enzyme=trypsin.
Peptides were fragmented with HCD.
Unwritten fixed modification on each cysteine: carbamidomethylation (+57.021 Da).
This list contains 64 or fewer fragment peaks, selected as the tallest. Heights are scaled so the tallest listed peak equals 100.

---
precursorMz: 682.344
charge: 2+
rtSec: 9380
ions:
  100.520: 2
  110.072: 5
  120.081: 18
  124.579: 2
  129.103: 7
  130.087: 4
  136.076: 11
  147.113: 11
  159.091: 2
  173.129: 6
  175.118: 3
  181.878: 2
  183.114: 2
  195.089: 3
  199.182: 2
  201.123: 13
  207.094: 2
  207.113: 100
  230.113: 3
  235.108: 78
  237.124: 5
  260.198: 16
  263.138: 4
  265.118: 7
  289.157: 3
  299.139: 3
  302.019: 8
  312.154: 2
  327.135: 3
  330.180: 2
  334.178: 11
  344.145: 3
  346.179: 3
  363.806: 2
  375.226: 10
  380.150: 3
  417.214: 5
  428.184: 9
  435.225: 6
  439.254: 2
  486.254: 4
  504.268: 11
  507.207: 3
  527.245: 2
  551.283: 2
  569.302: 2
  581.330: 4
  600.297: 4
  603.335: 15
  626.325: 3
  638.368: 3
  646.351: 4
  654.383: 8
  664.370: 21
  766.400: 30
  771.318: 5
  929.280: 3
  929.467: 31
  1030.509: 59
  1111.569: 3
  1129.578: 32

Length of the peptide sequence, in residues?
It contains 11 residues.

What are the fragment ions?
imm(F) 120.08
y1-H2O 129.10
y1-NH3 130.09
imm(Y) 136.08
y1 147.11
internal-VT-CO 173.13
internal-VT-H2O 183.11
internal-VT 201.12
a2 207.11
b2 235.11
internal-TY-CO 237.12
y2 260.20
internal-YV 263.14
internal-TY 265.12
internal-YY-CO 299.14
internal-YY 327.14
b3 334.18
internal-VED 344.15
y3 375.23
b4-H2O 417.21
internal-TYY 428.18
b4 435.23
y4-H2O 486.25
y4 504.27
internal-YVED 507.21
y5 603.34
y6 766.40
y7 929.47
y8 1030.51
y9-H2O 1111.57
y9 1129.58

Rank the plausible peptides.
SFVTYYVEDLK
Conf.: very strong

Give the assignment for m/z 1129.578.
m/z 1129.578 is due to y9, that is, the last 9 residues (VTYYVEDLK), charge 1+.

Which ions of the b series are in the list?
b2, b3 and b4.

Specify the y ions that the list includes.
y1, y2, y3, y4, y5, y6, y7, y8 and y9.